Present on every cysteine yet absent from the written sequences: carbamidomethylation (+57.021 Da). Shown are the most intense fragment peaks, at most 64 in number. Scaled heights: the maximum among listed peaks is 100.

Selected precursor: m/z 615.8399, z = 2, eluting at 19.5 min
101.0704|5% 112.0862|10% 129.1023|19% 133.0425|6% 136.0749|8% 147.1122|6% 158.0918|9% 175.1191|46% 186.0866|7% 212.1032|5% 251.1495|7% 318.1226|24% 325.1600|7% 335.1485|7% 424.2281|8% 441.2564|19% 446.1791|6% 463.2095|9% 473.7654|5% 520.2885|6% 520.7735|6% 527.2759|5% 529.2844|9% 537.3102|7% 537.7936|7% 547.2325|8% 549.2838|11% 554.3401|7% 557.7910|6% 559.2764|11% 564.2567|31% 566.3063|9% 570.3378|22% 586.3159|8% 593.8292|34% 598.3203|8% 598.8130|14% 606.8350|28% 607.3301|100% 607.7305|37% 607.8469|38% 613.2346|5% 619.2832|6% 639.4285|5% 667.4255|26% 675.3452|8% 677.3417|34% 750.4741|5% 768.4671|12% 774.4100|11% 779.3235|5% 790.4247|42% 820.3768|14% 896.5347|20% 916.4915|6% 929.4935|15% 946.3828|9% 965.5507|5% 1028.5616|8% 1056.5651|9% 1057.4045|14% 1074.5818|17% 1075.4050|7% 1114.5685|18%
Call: VGQRLLTQCR - near certain, 99%
Modified residues: only the fixed ones; Calculated mass: 1229.6663 Da; Precursor mass error: -0.8 ppm; Residues the ladder does not order: none
Annotation: 101.0704 imm(Q), 112.0862 imm(R-NH3), 129.1023 a_2, 133.0425 imm(C(cam)), 158.0918 y_1-NH3, 175.1191 y_1, 186.0866 GQ internal, 318.1226 y_2-NH3, 335.1485 y_2, 424.2281 b_4-NH3, 441.2564 b_4, 446.1791 y_3-NH3, 463.2095 y_3, 473.7654 y_7(2+), 529.2844 y_8-NH3(2+), 537.3102 b_5-NH3, 537.7936 y_8(2+), 547.2325 y_4-NH3, 554.3401 b_5, 557.7910 y_9-NH3(2+), 564.2567 y_4, 566.3063 y_9(2+), 606.8350 precursor-H2O(2+), 607.3301 precursor-NH3(2+), 639.4285 a_6, 667.4255 b_6, 677.3417 y_5, 768.4671 b_7, 790.4247 y_6, 896.5347 b_8, 929.4935 y_7-NH3, 1028.5616 a_9, 1056.5651 b_9, 1074.5818 y_8, 1114.5685 y_9-NH3

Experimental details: Recorded for this sample: run type: standard. Fragmentation used: HCD. These are synthetic peptides, not a digest.